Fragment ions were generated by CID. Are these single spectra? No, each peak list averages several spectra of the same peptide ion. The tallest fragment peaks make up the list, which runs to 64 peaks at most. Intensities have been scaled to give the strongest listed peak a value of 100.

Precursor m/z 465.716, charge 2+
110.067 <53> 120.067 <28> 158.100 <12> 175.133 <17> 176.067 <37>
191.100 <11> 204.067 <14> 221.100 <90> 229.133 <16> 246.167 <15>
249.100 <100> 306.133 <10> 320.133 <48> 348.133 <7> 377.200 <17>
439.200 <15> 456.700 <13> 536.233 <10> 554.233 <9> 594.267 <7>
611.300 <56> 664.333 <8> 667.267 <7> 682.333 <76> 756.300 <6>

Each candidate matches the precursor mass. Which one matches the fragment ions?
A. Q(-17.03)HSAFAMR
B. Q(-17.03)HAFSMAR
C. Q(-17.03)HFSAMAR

Candidate B, Q(-17.03)HAFSMAR. The b and y ion matches total 5 for A, 7 for B and 5 for C.

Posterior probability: 0.99
Peak assignments: b2 249.10, a2 221.10, y6 682.33, y5 611.30, b3 320.13, y3 377.20, y2-NH3 229.13, parent-H2O²⁺ 456.70, b5-H2O 536.23, b5 554.23, y6-H2O 664.33, b6-H2O 667.27, y5-NH3 594.27, b7 756.30